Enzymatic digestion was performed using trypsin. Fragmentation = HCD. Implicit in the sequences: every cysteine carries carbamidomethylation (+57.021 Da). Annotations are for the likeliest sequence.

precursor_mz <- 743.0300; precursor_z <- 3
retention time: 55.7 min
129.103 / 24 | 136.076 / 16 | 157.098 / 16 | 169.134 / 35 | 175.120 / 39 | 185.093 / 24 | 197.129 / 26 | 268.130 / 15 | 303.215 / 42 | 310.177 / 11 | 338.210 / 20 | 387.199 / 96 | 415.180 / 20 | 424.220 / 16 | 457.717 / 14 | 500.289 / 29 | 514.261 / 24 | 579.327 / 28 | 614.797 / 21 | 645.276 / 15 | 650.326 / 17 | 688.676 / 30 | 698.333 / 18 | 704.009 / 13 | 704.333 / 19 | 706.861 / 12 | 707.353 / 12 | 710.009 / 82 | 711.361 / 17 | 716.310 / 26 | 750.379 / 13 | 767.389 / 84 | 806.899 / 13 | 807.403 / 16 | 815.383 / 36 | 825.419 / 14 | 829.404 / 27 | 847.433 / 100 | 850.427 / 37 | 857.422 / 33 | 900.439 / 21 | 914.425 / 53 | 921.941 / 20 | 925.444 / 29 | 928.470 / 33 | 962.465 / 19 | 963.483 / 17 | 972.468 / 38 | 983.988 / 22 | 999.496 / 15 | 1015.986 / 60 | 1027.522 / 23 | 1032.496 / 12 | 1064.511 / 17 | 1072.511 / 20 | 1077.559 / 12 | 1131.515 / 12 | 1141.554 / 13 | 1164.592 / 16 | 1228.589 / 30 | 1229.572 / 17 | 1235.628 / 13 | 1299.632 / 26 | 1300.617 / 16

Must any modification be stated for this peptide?
Yes, the peptide has oxidation on M14.

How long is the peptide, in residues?
20 residues long.

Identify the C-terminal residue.
R, arginine.

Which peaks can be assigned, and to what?
767.389 y6, 710.009 y19 3+, 1015.986 y18 2+, 914.425 y7, 303.215 y2, 175.120 y1, 972.468 y17 2+, 850.427 y7-CH4SO, 815.383 b8, 169.134 a2, 928.470 b9, 857.422 y15 2+, 1228.589 y10, 579.327 y4, 1299.632 y11, 197.129 b2, 514.261 y8 2+, 185.093 internal PS, 983.988 y18-CH4SO 2+, 614.797 y10 2+, 921.941 y16 2+, 1064.511 y19 2+, 807.403 y14 2+ isotope, 157.098 internal PS-CO, 1164.592 y10-CH4SO, 999.496 b10, 645.276 internal PSTETE, 457.717 y7 2+, 825.419 y15-CH4SO 2+, 1235.628 y11-CH4SO, 1141.554 y9, 806.899 y14 2+, 1077.559 y9-CH4SO, 706.861 y12 2+

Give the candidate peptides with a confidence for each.
VPSTETEALASNLM[+15.9949]GMFEKR
Confidence in the match: confident